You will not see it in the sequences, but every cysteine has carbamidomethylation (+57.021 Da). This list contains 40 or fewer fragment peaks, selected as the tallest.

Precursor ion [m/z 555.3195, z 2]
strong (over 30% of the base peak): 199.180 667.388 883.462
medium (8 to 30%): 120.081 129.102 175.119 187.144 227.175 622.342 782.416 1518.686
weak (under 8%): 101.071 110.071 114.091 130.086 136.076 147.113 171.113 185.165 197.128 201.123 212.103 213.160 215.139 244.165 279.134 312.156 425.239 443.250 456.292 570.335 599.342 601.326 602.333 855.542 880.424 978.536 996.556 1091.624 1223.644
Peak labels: y1 at 175.119, internal-LT-CO at 187.144, internal-LT-H2O at 197.128, a2 at 199.180, internal-PN at 212.103, internal-LT at 215.139, b2 at 227.175, b4-H2O at 425.239, b4 at 443.250, y4 at 456.292, y5 at 570.335, y6 at 667.388, y7 at 782.416, y8 at 883.462, y9-H2O at 978.536
Sequence: LLTDPNPALR (confidence 99%)
PTMs: none
Intensity explained: 70%
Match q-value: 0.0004
Neutral mass: 1108.624 Da
Order not shown by the fragments: P7-L9

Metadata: Sample: Nicotiana benthamiana. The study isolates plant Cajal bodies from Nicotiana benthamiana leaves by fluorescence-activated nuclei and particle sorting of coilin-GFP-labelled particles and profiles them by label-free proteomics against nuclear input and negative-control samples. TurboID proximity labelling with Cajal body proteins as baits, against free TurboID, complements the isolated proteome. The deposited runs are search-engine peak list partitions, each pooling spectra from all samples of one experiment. Sample details: material: leaf nuclear fractions and isolated Cajal bodies; extract: fluorescence-activated sorted nuclei and particles, crosslink reversed; method: label-free, Orbitrap Exploris 480, top20 HCD; pooled peak list. For digestion, trypsin was used. Note that fragments of known charge are reported as if singly charged.